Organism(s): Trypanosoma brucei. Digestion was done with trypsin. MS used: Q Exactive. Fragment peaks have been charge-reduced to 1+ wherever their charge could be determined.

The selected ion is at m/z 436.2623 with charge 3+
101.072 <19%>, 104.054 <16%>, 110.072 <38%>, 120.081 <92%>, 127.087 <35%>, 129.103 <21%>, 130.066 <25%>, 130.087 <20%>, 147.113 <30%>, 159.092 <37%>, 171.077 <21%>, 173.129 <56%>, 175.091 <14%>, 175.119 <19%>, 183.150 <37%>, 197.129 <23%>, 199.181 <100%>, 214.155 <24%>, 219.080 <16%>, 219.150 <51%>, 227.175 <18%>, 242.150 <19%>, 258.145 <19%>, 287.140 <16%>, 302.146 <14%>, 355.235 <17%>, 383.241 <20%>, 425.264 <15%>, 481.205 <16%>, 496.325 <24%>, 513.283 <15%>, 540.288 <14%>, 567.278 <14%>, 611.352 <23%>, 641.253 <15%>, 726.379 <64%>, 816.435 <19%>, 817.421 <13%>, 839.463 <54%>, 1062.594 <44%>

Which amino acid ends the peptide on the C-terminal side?
Residue: lysine (K).

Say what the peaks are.
147.113  y1 +K
383.241  y3 +HV
496.325  y4 +L
611.352  y5 +D
726.379  y6 +D
839.463  y7 +L
227.175  b2 +LI
355.235  b3 +Q
129.103  y1-H2O
130.087  y1-NH3
1062.594  y9-H2O
199.181  a2
481.205  int DDLH
101.072  imm. Q
110.072  imm. H

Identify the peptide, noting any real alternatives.
LIQLLDDLHVK 0.99

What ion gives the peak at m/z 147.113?
The identity of the m/z 147.113 peak is y1: the last residue (K), charge 1+.

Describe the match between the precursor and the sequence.
Using the theoretical m/z of 436.2625, one obtains an error of -0.4 ppm.

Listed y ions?
y1, y3, y4, y5, y6 and y7.

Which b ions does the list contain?
b2 and b3.